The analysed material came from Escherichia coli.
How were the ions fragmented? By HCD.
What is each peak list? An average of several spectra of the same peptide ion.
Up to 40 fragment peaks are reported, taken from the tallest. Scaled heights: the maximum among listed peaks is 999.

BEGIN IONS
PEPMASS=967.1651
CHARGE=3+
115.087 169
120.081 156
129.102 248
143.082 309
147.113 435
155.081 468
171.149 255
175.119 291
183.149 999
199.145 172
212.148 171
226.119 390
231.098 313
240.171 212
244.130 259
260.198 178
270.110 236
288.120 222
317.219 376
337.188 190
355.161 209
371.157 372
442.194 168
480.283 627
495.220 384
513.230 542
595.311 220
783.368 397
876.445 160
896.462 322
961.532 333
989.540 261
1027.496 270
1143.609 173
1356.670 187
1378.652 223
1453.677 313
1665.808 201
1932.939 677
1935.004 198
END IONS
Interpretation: AATEGTIPLIPGISTVSELMLGMDYGLK and a sodium ion in place of a proton (+21.982 Da), position not fixed by the fragments (0.99)
From protein: KHG/KDPG aldolase (eda, P0A955)
Matched peaks: {"115.09": "a2", "129.10": "y1-H2O", "143.08": "b2", "147.11": "y1", "155.08": "int. PG", "226.12": "b3-H2O", "244.13": "b3", "260.20": "y2", "317.22": "y3", "355.16": "y6-NH3++", "480.28": "y4", "595.31": "y5", "783.37": "y7", "876.45": "b9", "896.46": "y8", "961.53": "a10", "989.54": "b10", "1027.50": "y9", "1143.61": "b12", "1356.67": "y12"}